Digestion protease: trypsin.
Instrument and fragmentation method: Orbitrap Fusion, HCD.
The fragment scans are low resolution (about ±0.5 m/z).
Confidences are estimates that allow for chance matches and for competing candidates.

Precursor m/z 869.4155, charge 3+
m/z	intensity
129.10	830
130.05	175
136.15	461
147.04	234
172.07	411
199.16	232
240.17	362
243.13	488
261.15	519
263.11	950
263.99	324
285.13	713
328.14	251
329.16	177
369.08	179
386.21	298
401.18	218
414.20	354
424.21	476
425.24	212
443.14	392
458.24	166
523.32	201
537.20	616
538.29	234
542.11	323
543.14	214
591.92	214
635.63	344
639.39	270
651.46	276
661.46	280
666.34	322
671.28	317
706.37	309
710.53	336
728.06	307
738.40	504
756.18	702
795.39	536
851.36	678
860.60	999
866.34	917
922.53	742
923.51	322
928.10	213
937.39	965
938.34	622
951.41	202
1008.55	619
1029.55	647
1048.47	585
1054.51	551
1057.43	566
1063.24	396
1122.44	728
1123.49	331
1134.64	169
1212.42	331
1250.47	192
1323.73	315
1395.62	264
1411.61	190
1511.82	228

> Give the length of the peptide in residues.
The peptide has 25 residues.

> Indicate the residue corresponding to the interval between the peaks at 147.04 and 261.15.
It works out to 114.11, which fits asparagine (N) (residue mass 114.04).

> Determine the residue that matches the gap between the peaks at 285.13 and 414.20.
A gap of 129.07 fits glutamate (E), residue mass 129.04.

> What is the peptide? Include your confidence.
#1 GNLEKPASTEANGSQNAAAEELYNK, very high, 99%

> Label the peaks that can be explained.
y8 937.39, y7 866.34, y1-H2O 129.10, y10 1122.44, b3 285.13, y8 isotope 938.34, y9 1008.55, y4 537.20, y6 795.39, y2 261.15, y2-H2O 243.13, y3 424.21, immonium Y 136.15, b2 172.07, b4 414.20, b13 2+ 635.63, y10 isotope 1123.49, y5 666.34, a4 386.21, b6 639.39, y1 147.04, y4 isotope 538.29, y11 1250.47

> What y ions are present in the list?
y1, y2, y3, y4, y5, y6, y7, y8, y9, y10 and y11.

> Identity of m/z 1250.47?
m/z 1250.47: y11, the last 11 residues (QNAAAEELYNK), charge 1+.

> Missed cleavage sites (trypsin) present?
No site was missed.